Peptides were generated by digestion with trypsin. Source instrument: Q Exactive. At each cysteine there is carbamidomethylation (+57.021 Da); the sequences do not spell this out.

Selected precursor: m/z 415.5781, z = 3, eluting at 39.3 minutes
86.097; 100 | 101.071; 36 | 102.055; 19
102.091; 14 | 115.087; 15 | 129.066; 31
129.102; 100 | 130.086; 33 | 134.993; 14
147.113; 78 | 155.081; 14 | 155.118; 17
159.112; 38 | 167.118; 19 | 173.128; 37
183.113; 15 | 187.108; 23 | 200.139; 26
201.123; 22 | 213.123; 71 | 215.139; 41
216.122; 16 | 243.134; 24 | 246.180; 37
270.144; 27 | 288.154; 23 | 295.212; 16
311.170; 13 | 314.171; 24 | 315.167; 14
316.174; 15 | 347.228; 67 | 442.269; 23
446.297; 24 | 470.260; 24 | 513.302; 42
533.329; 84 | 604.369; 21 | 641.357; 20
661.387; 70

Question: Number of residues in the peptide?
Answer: Residues: 13.

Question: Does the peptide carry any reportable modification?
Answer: Modifications to report: none.

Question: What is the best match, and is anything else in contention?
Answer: AKLEAAGASVTVK (prob. 99%)

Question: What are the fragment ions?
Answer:
ion	m/z
y1	147.113
y2	246.180
y3	347.228
y4	446.297
y5	533.329
y6	604.369
y7	661.387
b2	200.139
b4	442.269
b5	513.302
b7	641.357
y1-H2O	129.102
y1-NH3	130.086
y4-NH3²⁺	215.139
b2-NH3	183.113
b3-H2O	295.212
b4-NH3²⁺	213.123
int. AG-CO	101.071
int. AG	129.066
int. SV-CO	159.112
int. VT-CO	173.128
int. SV	187.108
int. VT	201.123
int. LE	243.134
int. SVT-H2O	270.144
int. SVT	288.154
int. LEA	314.171
int. GASV	315.167
immonium L/I	86.097
immonium E	102.055

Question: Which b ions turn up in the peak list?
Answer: b2, b4, b5 and b7.

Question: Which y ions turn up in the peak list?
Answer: y1, y2, y3, y4, y5, y6 and y7.